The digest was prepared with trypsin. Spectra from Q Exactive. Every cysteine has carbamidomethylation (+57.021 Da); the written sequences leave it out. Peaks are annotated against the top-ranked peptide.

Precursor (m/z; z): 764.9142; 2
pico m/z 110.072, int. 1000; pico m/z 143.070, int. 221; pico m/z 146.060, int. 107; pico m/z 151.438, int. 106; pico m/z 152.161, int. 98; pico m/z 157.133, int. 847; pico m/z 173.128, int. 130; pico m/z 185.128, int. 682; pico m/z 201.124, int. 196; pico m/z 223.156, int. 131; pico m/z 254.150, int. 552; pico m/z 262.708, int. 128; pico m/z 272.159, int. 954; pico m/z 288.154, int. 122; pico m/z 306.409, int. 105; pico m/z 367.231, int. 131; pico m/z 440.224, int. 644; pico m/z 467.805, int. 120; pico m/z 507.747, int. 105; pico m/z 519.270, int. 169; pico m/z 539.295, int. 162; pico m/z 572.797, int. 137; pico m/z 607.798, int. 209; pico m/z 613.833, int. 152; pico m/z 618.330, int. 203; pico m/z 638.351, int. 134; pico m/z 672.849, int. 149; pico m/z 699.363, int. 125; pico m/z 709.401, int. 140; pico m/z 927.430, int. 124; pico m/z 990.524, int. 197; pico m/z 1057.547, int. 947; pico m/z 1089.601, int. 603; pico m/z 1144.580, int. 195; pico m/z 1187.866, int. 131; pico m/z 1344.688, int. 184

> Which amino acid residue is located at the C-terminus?
That is leucine or isoleucine (L/I).

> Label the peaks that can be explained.
110.072 -> imm(H), 157.133 -> a2, 173.128 -> int(LS-CO), 185.128 -> b2, 201.124 -> int(LS), 254.150 -> b3-H2O, 272.159 -> b3, 288.154 -> int(SLS), 367.231 -> b4-H2O, 440.224 -> y4, 539.295 -> y5, 572.797 -> y11++, 613.833 -> b12++, 618.330 -> int(PNHAVV), 638.351 -> y6, 672.849 -> y13++, 699.363 -> b14++, 709.401 -> y7, 990.524 -> b10, 1057.547 -> y10, 1089.601 -> b11, 1144.580 -> y11, 1344.688 -> y13

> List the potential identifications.
ALSLSPNHAVVHGNL
Est. probability: 99%

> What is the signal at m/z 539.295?
Ion: y5. m/z: 539.295. Corresponds to the last 5 residues (VHGNL), charge 1+.

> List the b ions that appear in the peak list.
b2, b3, b10, b11, b12 and b14.